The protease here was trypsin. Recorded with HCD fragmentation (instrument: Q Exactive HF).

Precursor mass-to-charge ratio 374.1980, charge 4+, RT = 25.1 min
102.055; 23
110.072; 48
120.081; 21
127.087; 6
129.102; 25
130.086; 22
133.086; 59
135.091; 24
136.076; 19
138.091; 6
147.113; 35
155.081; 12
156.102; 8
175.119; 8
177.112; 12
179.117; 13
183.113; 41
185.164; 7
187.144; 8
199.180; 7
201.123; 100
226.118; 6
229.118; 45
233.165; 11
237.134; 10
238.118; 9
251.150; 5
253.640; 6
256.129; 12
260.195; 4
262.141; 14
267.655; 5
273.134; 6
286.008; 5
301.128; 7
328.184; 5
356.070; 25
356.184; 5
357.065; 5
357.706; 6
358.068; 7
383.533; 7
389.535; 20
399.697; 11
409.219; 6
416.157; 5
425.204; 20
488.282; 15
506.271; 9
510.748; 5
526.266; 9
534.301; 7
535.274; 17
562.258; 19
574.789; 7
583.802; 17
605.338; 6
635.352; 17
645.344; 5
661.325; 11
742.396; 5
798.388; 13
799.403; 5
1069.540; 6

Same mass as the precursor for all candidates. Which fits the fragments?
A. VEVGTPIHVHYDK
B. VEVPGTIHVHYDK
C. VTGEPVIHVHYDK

B, namely VEVPGTIHVHYDK. The b and y ions that match come to 11 for A, 13 for B and 8 for C.

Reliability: 99%
Peak annotations: 147.113 y1, 262.141 y2, 425.204 y3, 562.258 y4, 661.325 y5, 798.388 y6, 399.697 y6²⁺, 1069.540 y9, 535.274 y9²⁺, 583.802 y10²⁺, 389.535 y10³⁺, 229.118 b2, 328.184 b3, 129.102 y1-H2O, 130.086 y1-NH3, 526.266 y9-H2O²⁺, 574.789 y10-H2O²⁺, 201.123 a2, 127.087 int PG-CO, 155.081 int PG, 237.134 int HV, 238.118 int PGT-H2O, 251.150 int IH, 256.129 int PGT, 273.134 int HY-CO, 301.128 int HY, 409.219 int GTIH, 416.157 int HYD, 506.271 int PGTIH, 605.338 int PGTIHV, 102.055 Imm-E, 110.072 Imm-H, 136.076 Imm-Y